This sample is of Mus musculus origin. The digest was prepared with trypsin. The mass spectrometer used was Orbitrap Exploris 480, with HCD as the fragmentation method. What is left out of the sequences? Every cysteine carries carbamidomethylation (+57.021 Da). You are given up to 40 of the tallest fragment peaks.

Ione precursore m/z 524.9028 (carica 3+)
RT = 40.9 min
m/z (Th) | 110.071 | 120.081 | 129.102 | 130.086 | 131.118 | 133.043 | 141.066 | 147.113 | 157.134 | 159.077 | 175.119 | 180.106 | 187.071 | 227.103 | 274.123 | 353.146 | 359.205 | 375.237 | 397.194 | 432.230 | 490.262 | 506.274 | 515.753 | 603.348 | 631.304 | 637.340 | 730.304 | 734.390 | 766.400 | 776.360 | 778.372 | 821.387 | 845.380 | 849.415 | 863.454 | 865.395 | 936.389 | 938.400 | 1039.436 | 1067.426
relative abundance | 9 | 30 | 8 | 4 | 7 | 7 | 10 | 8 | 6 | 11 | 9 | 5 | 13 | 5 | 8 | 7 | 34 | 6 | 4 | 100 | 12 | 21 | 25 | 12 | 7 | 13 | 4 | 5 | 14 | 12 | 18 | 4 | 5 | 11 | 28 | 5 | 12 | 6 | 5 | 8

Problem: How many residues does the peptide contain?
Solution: The peptide has 12 residues.

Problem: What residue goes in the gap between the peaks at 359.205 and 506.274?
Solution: Delta = 147.069; match: phenylalanine (F) (residue mass 147.068).

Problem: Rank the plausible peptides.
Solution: LFREDDCMFPSR (prob. 99%)

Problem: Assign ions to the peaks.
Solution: y3 = 359.205; imm(F) = 120.081; y4 = 506.274; b7 = 936.389; b6 = 776.360; y1 = 175.119; b8 = 1067.426; imm(C(cam)) = 133.043; y3^2 = 180.106; a8 = 1039.436; y11^2 = 730.304

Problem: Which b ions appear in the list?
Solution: b6, b7 and b8.

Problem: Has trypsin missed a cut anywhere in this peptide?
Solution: 1 found, after R3.